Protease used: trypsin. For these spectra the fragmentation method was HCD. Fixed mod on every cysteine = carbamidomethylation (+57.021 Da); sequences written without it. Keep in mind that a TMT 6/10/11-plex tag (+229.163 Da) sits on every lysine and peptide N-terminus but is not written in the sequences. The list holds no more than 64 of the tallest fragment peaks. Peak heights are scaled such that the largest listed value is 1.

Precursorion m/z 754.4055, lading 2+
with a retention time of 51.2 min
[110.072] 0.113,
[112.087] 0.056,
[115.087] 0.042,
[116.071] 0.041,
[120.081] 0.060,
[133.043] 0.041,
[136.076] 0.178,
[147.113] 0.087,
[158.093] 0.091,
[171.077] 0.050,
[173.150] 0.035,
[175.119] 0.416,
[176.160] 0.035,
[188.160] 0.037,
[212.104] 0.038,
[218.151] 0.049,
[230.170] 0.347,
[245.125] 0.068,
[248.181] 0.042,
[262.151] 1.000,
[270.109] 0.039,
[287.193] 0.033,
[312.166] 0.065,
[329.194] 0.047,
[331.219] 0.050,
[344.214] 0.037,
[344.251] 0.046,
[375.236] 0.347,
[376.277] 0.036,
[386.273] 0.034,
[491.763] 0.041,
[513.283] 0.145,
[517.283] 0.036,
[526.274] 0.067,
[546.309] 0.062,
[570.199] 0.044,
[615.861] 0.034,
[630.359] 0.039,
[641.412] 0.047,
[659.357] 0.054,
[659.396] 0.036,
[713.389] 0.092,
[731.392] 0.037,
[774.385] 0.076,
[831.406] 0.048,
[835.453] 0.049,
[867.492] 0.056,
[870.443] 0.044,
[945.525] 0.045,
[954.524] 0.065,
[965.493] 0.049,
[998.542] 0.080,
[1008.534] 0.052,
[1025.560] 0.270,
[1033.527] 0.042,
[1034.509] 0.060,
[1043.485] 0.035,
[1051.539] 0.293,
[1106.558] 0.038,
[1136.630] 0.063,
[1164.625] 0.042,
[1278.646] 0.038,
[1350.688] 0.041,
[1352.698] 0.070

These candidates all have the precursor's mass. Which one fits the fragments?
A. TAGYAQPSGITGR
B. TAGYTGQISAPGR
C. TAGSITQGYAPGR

It is C, TAGSITQGYAPGR.

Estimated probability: 99%
Peak labels:
175.12 y_1
230.17 whole tag
136.08 imm. Y
158.09 y_1-NH3
312.17 y_3-NH3
546.31 b_4
112.09 imm. R-NH3
331.22 b_1
831.41 y_8-H2O
329.19 y_3
945.53 b_8
1106.56 y_11
659.40 b_5